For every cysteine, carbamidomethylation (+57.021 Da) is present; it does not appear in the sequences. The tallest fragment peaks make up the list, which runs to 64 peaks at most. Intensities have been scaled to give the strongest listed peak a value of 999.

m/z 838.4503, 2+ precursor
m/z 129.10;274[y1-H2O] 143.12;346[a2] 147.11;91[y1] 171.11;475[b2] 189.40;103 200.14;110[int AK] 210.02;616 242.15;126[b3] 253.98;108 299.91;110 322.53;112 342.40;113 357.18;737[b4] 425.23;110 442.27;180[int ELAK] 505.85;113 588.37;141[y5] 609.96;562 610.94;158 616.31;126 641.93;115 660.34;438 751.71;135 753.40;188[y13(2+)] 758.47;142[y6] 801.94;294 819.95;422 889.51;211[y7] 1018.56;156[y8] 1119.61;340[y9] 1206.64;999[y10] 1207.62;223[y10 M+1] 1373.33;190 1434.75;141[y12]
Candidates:
* GLADISTEMK(+42.01)ELAKK - 95%
Chemical formula: C72H126N18O25S; Precursor mass error: -0.1 ppm; Matched intensity: 56%; Precursor neutral mass: 1674.886 Da; Residues whose order the peaks leave open: G1-L2, E11-K14

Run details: Species in the dataset: Leishmania tarentolae and Trypanosoma cruzi cruzi. Instrument: Q Exactive.